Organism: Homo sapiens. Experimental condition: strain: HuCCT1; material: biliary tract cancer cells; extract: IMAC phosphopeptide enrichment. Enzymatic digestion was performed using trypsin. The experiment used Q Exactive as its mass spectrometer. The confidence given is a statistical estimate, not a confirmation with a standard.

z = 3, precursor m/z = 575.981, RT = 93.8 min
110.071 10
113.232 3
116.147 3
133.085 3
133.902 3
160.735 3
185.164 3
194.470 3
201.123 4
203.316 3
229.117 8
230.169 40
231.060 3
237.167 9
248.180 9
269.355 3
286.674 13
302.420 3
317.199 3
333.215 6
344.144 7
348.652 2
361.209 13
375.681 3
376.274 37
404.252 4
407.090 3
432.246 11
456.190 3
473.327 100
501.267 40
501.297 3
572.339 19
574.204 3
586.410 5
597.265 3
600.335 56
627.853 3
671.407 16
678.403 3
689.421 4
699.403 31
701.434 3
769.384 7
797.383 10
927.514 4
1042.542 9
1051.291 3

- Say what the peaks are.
  y1 +K(+229.16): 376.274
y2 +P: 473.327
y2^2: 237.167
y3 +L: 586.410
y4 +D: 701.434
b1 +(+229.16)-M: 361.209
b2 +A: 432.246
b5 +S(+79.97)VV: 797.383
b3-H3PO4: 501.267
b4-H3PO4: 600.335
b5-H3PO4: 699.403
b7-H3PO4: 927.514
b8-H3PO4: 1042.542
a1: 333.215
a2: 404.252
a5: 769.384
internal ID-CO: 201.123
internal ID: 229.117
internal DD: 231.060
internal IDD: 344.144
tag ion: 230.169

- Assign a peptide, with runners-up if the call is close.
  (+229.16)-MAS(+79.97)VVIDDLPK(+229.16)
Chance of being right: 99%

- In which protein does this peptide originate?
  DNA excision repair protein ERCC-6-like (ERCC6L, Q2NKX8), residues 772 to 782.

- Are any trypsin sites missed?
  No missed sites.